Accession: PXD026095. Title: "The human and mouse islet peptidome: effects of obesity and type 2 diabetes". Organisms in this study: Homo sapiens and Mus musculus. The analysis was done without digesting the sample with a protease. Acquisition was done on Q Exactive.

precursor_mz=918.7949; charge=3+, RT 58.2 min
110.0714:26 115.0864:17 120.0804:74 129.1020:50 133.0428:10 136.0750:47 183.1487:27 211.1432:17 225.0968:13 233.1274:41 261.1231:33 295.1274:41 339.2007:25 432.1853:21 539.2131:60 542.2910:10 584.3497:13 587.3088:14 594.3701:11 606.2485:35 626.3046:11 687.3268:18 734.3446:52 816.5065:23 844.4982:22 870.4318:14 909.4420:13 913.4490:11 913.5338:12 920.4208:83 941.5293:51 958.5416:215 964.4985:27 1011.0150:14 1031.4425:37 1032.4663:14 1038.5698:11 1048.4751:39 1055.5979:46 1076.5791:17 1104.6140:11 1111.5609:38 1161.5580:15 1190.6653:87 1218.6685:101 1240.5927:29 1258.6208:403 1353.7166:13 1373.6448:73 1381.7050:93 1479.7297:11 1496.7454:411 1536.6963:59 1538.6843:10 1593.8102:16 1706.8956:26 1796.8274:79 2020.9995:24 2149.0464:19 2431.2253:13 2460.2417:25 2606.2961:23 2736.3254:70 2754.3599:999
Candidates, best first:
1. KRLGELFNPYYDPLQWKSSHFE [near certain]
Modifications: none
Molecular formula: C130H184N32O35
Calculated monoisotopic mass: 2753.3602 Da
Backbone bonds with an ion: 14 of 21
Order not fixed by the main ion series: K1-E5, L6-F7, F21-E22
Annotation: Imm-H = 110.07 | Imm-F = 120.08 | Imm-Y = 136.08 | internal PL-CO = 183.15 | internal PL = 211.14 | internal SH = 225.10 | internal PY-CO = 233.13 | internal PY = 261.12 | y2 = 295.13 | internal PLQ = 339.20 | y3 = 432.19 | internal PYYD = 539.21 | b5 = 584.35 | y5 = 606.25 | y11^2+ = 687.33 | y6 = 734.34 | a7 = 816.51 | b7 = 844.50 | y7 = 920.42 | b8-NH3 = 941.53 | b8 = 958.54 | b16^2+ = 1011.02 | y8-NH3 = 1031.44 | b9-NH3 = 1038.57 | y8 = 1048.48 | b9 = 1055.60 | y9 = 1161.56 | a10 = 1190.67 | b10 = 1218.67 | y10-H2O = 1240.59 | y10 = 1258.62 | y11 = 1373.64 | b11 = 1381.71 | b12-NH3 = 1479.73 | b12 = 1496.75 | y12 = 1536.70 | b13 = 1593.81 | b14 = 1706.90 | y14 = 1796.83 | b16 = 2021.00 | b20 = 2460.24 | p = 2754.36